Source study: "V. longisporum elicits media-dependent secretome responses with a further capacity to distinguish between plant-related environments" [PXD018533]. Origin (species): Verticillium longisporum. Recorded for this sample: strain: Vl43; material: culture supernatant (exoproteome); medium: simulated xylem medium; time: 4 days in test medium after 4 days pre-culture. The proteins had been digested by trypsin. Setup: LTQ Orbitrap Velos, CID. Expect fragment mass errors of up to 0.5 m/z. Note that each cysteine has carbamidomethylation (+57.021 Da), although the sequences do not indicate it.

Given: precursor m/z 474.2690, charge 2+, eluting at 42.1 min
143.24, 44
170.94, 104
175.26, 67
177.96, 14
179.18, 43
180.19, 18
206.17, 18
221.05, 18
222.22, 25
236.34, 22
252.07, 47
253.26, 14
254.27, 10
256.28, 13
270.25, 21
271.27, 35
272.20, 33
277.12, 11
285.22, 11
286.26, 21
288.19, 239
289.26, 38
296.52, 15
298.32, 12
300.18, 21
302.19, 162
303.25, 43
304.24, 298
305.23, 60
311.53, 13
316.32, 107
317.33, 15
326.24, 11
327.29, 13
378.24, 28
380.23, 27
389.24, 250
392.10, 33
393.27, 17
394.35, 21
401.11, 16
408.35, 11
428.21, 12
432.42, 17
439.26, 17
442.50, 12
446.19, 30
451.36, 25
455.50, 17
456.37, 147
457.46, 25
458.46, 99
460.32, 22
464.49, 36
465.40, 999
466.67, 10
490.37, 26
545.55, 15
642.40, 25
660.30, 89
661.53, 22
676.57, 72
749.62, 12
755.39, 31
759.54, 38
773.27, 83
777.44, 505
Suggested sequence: GITW(+31.99)GLIR
Posterior probability: 90%
Elemental formula: C43H70N12O12; Monoisotopic mass: 946.5236 Da; Precursor mass error: -0.2 ppm; Intensity explained: 60%; Bond coverage: 4 of 7; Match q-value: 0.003; Neutral mass: 946.523 Da; Residues whose order the peaks leave open: G1-I2, T3-W4, G5-L6
Annotation:
175.26	y1+ +R
288.19	y2+ +I
458.46	y4+ +GL
777.44	y6+ +TW(+31.99)
389.24	y6++
170.94	b2+ +GI
490.37	b4+ +TW(+31.99)
660.30	b6+ +GL
773.27	b7+ +I
270.25	y2-H2O+
271.27	y2-NH3+
759.54	y6-H2O+
642.40	b6-H2O+
755.39	b7-H2O+
143.24	a2+
465.40	p-H2O++